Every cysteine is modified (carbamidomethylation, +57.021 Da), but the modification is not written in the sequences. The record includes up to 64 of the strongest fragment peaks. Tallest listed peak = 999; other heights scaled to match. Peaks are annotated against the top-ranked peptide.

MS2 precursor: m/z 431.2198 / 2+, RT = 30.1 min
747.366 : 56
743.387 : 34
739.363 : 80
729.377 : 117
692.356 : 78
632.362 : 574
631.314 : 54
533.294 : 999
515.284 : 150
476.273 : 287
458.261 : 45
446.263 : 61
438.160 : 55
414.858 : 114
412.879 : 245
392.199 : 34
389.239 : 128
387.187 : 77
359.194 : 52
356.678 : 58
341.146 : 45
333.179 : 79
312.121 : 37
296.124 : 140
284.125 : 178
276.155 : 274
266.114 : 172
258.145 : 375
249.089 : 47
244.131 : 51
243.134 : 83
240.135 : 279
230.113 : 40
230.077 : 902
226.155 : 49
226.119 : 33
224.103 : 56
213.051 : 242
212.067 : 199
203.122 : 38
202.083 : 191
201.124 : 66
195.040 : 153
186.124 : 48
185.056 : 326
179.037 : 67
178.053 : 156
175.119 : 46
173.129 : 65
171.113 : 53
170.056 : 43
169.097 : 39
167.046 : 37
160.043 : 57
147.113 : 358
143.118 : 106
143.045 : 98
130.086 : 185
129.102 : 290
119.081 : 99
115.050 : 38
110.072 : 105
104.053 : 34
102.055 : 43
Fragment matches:
y1	147.11
y2	276.16
y3	389.24
y4	476.27
y5	533.29
y6	632.36
b2	230.08
y1-18	129.10
y1-17	130.09
y2-18	258.15
y4-18	458.26
y5-18	515.28
y7-17	729.38
b2-18	212.07
b2-17	213.05
b3-17	312.12
a2	202.08
internal SL-28	173.13
internal SL	201.12
internal VGS-18	226.12
internal LE	243.13
internal VGS	244.13
internal GSLE	387.19
imm. E	102.06
Sequence: DNVGSLEK, firm, 99%
Mods: none | Precursor error: +1.3 ppm | Bond coverage: 6 of 7 | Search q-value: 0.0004 | Observed mass: 860.425 Da

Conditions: Protein cleavage by trypsin. The measurements used Q Exactive as the mass spectrometer and HCD for fragmentation.